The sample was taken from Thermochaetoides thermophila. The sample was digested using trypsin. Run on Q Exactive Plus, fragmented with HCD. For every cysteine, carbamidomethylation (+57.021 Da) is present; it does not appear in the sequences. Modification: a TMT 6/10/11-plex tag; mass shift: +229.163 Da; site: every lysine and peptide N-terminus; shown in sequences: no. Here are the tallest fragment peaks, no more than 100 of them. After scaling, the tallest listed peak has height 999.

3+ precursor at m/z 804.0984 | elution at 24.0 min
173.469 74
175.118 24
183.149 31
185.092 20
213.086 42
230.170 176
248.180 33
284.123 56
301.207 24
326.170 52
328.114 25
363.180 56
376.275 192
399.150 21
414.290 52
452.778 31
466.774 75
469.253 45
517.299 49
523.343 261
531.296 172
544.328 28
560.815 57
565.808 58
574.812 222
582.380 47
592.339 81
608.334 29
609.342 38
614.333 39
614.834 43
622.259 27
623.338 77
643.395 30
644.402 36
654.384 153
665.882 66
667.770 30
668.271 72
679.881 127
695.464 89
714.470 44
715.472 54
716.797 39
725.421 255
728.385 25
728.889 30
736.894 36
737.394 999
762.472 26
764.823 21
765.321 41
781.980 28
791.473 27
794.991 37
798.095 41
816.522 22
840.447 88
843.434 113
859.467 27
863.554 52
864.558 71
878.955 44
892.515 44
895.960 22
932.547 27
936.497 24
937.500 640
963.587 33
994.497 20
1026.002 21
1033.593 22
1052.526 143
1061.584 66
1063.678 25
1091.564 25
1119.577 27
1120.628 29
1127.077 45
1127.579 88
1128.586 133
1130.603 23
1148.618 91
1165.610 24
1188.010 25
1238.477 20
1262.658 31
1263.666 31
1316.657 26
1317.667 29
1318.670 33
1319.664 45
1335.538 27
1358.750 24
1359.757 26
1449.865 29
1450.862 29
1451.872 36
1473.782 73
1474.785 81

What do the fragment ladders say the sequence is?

Taking the precursor at m/z 804.0984 with its charge of 3+, we get a neutral mass of 2409.273 Da.

y ions in order from the C-terminus, measured from water plus a proton (19.018):
y1 376.275: +357.257 = K(+229.16)
y2 523.343: +147.068 = F
y3 654.384: +131.041 = M
y4 725.421: +71.037 = A
y5 840.447: +115.026 = D
y6 937.500: +97.053 = P
y7 1052.526: +115.026 = D
y8 1165.610: +113.084 = L/I
y9 1262.658: +97.048 = P
Going from the last y ion to the whole peptide (MH+): 1147.62 = a gap, left open

The b series goes from the N-terminus, and its starting value is a proton (1.007):
b? 932.547: +931.540 = a gap, left open
b? 1061.584: +129.037 = E
b? 1148.618: +87.034 = S
b? 1358.750: +210.132 = perhaps L/I + P (order unknown)
b? 1473.782: +115.032 = D

Together the steps give <gap 931.540>ESPLDPDAMFK, with each open stretch written as its mass. Leu and Ile weigh the same, so both are written L.

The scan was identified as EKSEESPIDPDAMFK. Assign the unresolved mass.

931.540: (+229.16)-EK(+229.16)SE, 931.538 by calculation
Total: 2409.271 Da calculated, 2409.273 Da from the precursor.

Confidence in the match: high, 99%
Identified fragments:
- SP internal, 185.092
- DP internal, 213.086
- whole tag, 230.170
- PDA internal, 284.123
- PID internal, 326.170
- DPD internal, 328.114
- y1, 376.275
- DPDA internal, 399.150
- b4++, 466.774
- y6++, 469.253
- y2, 523.343
- b5++, 531.296
- b6-H2O++, 565.808
- b6++, 574.812
- b7-H2O++, 614.333
- b7-H2O++ 13C, 614.834
- b7++, 623.338
- y3, 654.384
- b8++, 679.881
- y4, 725.421
- b9-H2O++, 728.385
- b9-H2O++ 13C, 728.889
- b9++, 737.394
- precursor-H2O+++, 798.095
- y5, 840.447
- b11++, 843.434
- b12++, 878.955
- b4, 932.547
- y6, 937.500
- a5, 1033.593
- y7, 1052.526
- b5, 1061.584
- a6, 1120.628
- b6-H2O, 1130.603
- b6, 1148.618
- y8, 1165.610
- y9, 1262.658
- y9 13C, 1263.666
- b8, 1358.750
- b8 13C, 1359.757
- b9, 1473.782
- b9 13C, 1474.785